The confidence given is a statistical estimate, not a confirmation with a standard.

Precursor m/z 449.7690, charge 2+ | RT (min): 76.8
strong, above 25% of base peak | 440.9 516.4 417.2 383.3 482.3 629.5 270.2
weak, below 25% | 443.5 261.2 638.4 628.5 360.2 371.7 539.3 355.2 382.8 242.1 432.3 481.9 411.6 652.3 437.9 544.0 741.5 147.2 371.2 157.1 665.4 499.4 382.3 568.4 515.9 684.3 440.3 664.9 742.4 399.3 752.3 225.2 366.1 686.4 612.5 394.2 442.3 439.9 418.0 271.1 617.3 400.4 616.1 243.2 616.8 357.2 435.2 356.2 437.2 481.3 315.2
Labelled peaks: 147.2 is y_1, 261.2 is y_2, 360.2 is y_3, 417.2 is y_4, 516.4 is y_5, 629.5 is y_6, 371.7 is y_7++, 157.1 is b_1, 270.2 is b_2, 383.3 is b_3, 482.3 is b_4, 539.3 is b_5, 638.4 is b_6, 499.4 is y_5-NH3, 242.1 is a_2, 355.2 is a_3, 440.9 is p-H2O++
Sequences that fit:
- [Formyl]-QLLVGVNK, probability 90%
Molecular formula: C40H71N11O12
Calculated monoisotopic mass: 897.5284 Da
Precursor error: -5.5 ppm
Matched intensity: 81%
Bond coverage: 7 of 7
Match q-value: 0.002
Organism: Prymnesium parvum
Measured neutral mass: 897.523 Da
Residues the ladder does not order: none

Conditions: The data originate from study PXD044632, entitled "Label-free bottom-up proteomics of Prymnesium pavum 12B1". The sample derives from Prymnesium parvum. Sample conditions: strain: 12B1; material: lyophilized cell pellet; extract: tryptic peptides (urea/SDS lysate). Cleaved with trypsin. Which instrument and fragmentation? Orbitrap Fusion and CID. Fragment tolerance: 0.5 m/z.